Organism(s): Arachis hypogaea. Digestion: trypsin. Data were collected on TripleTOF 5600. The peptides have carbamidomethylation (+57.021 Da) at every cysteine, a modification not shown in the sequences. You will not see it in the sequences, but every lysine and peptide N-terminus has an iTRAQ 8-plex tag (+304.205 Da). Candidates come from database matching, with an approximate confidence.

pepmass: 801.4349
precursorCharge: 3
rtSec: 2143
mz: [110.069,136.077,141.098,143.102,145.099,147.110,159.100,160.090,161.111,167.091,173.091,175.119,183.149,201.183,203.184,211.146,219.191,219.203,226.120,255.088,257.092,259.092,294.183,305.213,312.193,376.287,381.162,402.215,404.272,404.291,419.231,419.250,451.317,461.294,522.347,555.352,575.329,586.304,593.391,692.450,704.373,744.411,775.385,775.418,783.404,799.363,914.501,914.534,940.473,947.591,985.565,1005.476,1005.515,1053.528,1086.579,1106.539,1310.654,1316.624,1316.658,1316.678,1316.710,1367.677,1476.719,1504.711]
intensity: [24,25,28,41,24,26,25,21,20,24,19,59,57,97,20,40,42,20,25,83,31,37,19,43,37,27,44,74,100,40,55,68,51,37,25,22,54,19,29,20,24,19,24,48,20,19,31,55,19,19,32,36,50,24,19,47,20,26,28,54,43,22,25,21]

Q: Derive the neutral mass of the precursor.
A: That works out to 2401.283 Da: (m/z − 1.00728) × 3.

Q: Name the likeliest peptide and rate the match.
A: VGPEGGLATPLTTEAEGVPFR [99%]

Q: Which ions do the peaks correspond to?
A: 175.12 [y1], 294.18 [int(TPL-H2O)], 305.21 [intact tag], 312.19 [int(TPL)], 376.29 [a1], 402.22 [y3-NH3], 461.29 [b2], 575.33 [y5], 704.37 [y6], 744.41 [b5], 775.42 [y7], 914.53 [b7], 985.57 [b8], 1005.52 [y9], 1106.54 [y10], 1316.68 [y12]